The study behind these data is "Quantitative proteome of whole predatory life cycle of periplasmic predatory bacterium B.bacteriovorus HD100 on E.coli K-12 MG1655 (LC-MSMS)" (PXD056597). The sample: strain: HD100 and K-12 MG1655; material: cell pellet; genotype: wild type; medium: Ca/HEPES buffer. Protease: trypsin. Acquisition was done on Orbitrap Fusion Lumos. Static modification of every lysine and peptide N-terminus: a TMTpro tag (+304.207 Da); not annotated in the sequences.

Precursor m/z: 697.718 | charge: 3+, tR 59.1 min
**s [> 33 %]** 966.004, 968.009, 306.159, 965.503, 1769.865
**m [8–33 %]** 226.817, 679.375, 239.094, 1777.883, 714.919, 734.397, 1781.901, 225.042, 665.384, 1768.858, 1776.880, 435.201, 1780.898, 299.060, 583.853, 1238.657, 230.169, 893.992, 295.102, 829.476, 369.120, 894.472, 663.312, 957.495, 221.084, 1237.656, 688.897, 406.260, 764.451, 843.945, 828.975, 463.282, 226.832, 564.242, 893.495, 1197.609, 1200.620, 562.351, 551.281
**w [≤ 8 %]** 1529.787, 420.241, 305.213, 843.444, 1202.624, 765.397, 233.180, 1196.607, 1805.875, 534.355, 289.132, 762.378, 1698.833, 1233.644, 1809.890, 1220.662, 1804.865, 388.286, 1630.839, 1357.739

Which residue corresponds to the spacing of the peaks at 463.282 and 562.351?
The gap amounts to 99.069; the matching residue is valine (V) at residue mass 99.068.

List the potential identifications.
1. TGVGDKYVVEEMR - 0.99

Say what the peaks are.
289.132 -> y2-NH3, 305.213 -> whole tag, 306.159 -> y2, 406.260 -> b1, 435.201 -> y3, 463.282 -> b2, 534.355 -> a3, 562.351 -> b3, 564.242 -> y4, 583.853 -> b6²⁺, 663.312 -> y5, 665.384 -> b7²⁺, 679.375 -> y8²⁺, 714.919 -> b8²⁺, 734.397 -> b5, 762.378 -> y6, 764.451 -> b9²⁺, 765.397 -> y10²⁺, 828.975 -> b10²⁺, 829.476 -> b10²⁺+i, 843.444 -> y12²⁺, 843.945 -> y12²⁺+i, 893.495 -> b11²⁺, 893.992 -> b11²⁺+i, 1357.739 -> y8, 1529.787 -> y10

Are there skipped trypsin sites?
Missed after K6; count 1.